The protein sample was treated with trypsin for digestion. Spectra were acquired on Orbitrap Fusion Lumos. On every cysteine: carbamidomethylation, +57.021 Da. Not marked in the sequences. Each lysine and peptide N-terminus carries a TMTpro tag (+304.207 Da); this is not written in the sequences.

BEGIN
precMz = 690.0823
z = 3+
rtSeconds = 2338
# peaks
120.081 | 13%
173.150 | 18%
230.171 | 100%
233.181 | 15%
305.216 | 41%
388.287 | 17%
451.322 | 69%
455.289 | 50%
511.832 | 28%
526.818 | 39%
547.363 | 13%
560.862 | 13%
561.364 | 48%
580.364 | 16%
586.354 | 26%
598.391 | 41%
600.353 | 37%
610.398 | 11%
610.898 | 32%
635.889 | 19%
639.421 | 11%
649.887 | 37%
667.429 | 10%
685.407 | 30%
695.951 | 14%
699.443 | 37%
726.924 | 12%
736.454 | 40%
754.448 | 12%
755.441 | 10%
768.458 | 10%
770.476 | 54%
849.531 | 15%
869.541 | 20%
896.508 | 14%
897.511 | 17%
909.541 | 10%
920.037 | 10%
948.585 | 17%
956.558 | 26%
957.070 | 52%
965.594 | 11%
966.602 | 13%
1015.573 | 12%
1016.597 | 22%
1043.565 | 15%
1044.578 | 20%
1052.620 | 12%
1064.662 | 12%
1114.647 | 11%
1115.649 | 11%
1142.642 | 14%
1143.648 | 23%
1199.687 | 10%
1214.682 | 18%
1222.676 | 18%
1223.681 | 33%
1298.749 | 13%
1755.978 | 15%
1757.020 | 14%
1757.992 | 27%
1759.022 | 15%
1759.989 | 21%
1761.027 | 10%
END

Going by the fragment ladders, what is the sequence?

Precursor m/z 690.0823, charge 3+, neutral mass 2067.225 Da.

Take water plus a proton (19.018) as the start and read the y series from the C-terminus:
y1 451.322: +432.304 = K(+304.21)
y2 598.391: +147.069 = F
y3 699.443: +101.052 = T
y4 770.476: +71.033 = A
y5 869.541: +99.065 = V
Subtracting the last y ion from MH+: 1198.69 = a gap, not read here

Start at 1.007 (a proton) and follow the b series from the N-terminus:
b? 1052.620: +1051.613 = a gap, not read here
b? 1199.687: +147.067 = F

What the steps support is <1051.613>FVATFK; they leave the rest open.

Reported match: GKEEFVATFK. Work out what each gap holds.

- (tmtpro)-GK(tmtpro)EE: calculated 1051.616, observed 1051.613
Its calculated mass is 2067.219 Da, and the precursor gives 2067.225.

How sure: confident, 99%
Peak labels:
120.08,immonium F
305.22,whole tag
451.32,y1
526.82,b4++
598.39,y2
600.35,b5++
649.89,b6++
685.41,b7++
699.44,y3
726.92,b8-H2O++
770.48,y4
869.54,y5
1052.62,b4
1199.69,b5